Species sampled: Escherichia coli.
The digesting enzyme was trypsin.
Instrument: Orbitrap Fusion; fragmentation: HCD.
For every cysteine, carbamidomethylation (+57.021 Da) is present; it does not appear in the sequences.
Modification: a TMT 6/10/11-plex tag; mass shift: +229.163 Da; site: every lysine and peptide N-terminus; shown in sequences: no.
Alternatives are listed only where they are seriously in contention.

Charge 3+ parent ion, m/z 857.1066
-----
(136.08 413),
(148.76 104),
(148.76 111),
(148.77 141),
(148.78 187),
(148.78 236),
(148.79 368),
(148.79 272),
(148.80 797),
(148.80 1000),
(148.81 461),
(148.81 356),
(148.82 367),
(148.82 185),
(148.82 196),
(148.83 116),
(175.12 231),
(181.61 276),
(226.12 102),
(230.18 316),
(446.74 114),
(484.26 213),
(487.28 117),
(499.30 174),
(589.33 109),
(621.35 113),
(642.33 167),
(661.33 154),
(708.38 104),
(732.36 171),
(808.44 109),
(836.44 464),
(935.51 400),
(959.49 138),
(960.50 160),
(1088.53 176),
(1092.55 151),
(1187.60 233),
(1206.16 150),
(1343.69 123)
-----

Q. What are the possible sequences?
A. YVESQVYQGVVENLASEQAAR
Conf.: 90%
Could also be: -

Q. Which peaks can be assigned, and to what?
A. 136.08 -> immonium Y; 175.12 -> y1; 621.35 -> b3; 661.33 -> y6; 708.38 -> b4; 732.36 -> y7; 808.44 -> a5; 836.44 -> b5; 935.51 -> b6; 959.49 -> y9; 960.50 -> y9 M+1; 1088.53 -> y10; 1187.60 -> y11; 1343.69 -> y13